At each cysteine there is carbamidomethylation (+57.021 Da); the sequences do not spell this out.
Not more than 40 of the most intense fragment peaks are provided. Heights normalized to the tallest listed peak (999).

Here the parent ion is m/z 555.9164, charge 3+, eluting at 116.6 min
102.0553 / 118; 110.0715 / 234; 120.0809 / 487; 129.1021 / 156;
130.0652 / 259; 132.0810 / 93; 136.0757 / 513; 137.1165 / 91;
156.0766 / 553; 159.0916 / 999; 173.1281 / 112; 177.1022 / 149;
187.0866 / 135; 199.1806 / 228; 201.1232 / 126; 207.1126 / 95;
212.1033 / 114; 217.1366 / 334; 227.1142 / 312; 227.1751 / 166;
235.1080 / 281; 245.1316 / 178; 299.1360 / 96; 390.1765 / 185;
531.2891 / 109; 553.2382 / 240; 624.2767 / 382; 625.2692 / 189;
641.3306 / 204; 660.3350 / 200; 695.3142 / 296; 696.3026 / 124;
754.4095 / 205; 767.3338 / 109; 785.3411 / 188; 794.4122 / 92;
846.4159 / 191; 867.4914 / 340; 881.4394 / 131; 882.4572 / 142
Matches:
  AGTDPNSAAWAAYYAH | probable
Mods: none; Formula: C75H100N20O24; Theoretical neutral mass: 1664.7219 Da; Precursor mass error: +3.3 ppm; Explained intensity: 50%; Protein match: Far upstream element-binding protein 1 (FUBP1, Q96AE4); Location: 528-543
Fragment annotation:
102.0553 / 118 ?; 110.0715 / 234 imm. H; 120.0809 / 487 ?; 129.1021 / 156 ?;
130.0652 / 259 ?; 132.0810 / 93 ?; 136.0757 / 513 imm. Y; 137.1165 / 91 ?;
156.0766 / 553 y1; 159.0916 / 999 imm. W; 173.1281 / 112 ?; 177.1022 / 149 ?;
187.0866 / 135 ?; 199.1806 / 228 ?; 201.1232 / 126 ?; 207.1126 / 95 int(AY-CO);
212.1033 / 114 b3-H2O; 217.1366 / 334 ?; 227.1142 / 312 y2; 227.1751 / 166 ?;
235.1080 / 281 int(AY); 245.1316 / 178 ?; 299.1360 / 96 int(PNS); 390.1765 / 185 y3;
531.2891 / 109 ?; 553.2382 / 240 y4; 624.2767 / 382 y5; 625.2692 / 189 ?;
641.3306 / 204 ?; 660.3350 / 200 ?; 695.3142 / 296 y6; 696.3026 / 124 ?;
754.4095 / 205 ?; 767.3338 / 109 b9-H2O; 785.3411 / 188 b9; 794.4122 / 92 ?;
846.4159 / 191 ?; 867.4914 / 340 ?; 881.4394 / 131 ?; 882.4572 / 142 ?

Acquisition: The material is from Homo sapiens. Sample details: material: prostate tissue, FFPE radical prostatectomy; extract: whole cell protein extract, FASP digest; method: super-SILAC spike-in, SAX fractionation, Q Exactive. Ion dissociation was performed by HCD.